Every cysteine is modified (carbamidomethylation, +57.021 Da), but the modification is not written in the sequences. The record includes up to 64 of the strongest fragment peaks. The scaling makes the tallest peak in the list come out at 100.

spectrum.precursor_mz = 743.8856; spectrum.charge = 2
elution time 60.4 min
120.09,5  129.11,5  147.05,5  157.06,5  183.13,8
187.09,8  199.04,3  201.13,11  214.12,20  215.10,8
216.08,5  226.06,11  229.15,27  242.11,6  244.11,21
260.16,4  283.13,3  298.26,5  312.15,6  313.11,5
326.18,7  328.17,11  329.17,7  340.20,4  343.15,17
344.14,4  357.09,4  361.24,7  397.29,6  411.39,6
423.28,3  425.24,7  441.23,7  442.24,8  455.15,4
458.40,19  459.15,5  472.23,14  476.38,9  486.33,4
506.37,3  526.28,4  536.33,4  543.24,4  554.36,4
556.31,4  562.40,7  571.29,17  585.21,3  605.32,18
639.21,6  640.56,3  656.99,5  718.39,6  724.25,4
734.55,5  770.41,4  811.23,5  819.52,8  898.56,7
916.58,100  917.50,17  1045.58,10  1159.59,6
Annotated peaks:
147.05,y1
260.16,y2
361.24,y3
476.38,y4
605.32,y5
718.39,y6
819.52,y7
916.58,y8
1045.58,y9
1159.59,y10
229.15,b2
328.17,b3
442.24,b4
571.29,b5
129.11,y1-H2O
898.56,y8-H2O
425.24,b4-NH3
554.36,b5-NH3
201.13,a2
543.24,a5
917.50,y8 13C
What it could be:
1. IDVNEPTIEDTIK	99%
Modifications: none | Formula: C64H107N15O25 | Precursor mass error: +0.3 ppm | Share of listed intensity explained: 50% | Backbone bonds with an ion: 11 of 12 | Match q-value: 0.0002 | Neutral mass: 1485.757 Da

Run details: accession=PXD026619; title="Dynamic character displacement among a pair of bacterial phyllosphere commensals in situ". The study's record names Rhizobium sp. Leaf68 and Sphingomonas sp. Leaf257. The protease here was trypsin. Precursors were fragmented using HCD; instrument: Orbitrap Fusion. The fragment scans are low resolution (about ±0.5 m/z).